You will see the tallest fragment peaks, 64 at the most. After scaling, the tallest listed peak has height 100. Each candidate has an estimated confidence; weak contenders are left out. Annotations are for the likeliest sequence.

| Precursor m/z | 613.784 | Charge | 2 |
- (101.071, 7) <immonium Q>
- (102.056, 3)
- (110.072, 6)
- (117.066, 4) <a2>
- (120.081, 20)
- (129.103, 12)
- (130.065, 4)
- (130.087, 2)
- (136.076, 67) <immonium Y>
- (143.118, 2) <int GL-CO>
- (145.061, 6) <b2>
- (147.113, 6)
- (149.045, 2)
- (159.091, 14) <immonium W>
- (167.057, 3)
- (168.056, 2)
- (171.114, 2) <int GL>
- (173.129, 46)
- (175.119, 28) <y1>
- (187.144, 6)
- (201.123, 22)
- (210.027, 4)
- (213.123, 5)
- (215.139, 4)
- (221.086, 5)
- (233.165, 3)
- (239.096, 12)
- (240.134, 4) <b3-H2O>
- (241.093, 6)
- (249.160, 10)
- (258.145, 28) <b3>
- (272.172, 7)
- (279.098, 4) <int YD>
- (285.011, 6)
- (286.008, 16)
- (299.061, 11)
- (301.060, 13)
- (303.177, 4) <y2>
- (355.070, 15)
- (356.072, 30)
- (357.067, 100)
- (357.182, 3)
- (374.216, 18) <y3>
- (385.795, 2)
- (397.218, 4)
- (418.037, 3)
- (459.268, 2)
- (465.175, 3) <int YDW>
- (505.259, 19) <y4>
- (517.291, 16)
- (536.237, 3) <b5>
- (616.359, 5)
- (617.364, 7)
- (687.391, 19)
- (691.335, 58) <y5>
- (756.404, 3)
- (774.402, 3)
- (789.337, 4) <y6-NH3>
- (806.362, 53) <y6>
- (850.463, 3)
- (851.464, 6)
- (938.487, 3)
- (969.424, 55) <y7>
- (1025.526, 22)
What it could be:
- SGLYDWMAQR - very strong
Formula: C54H79N15O16S
Share of listed intensity explained: 44%
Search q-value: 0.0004

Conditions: Protease: trypsin. Instrument: Orbitrap Fusion. Multiply charged fragments may be listed at their singly charged m/z, since the data were charge-deconvoluted.